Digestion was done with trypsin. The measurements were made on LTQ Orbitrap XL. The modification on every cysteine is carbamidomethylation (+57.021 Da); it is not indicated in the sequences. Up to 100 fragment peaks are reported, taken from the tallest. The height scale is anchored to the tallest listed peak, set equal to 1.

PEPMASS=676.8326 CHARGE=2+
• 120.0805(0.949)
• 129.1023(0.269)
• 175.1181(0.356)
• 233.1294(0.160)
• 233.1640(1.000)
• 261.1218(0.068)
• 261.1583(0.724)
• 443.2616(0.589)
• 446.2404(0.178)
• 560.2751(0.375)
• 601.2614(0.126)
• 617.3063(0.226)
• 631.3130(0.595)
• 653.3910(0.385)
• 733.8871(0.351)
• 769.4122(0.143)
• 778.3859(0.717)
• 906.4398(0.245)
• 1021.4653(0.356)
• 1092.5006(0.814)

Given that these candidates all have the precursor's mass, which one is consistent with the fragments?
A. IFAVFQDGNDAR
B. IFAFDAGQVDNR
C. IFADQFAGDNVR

C

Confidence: very strong, 99%
Peaks accounted for:
y1+ 175.12
y5+ 560.28
y6+ 631.31
y7+ 778.39
y8+ 906.44
y9+ 1021.47
y10+ 1092.50
b2+ 261.16
a2+ 233.16
imm(F) 120.08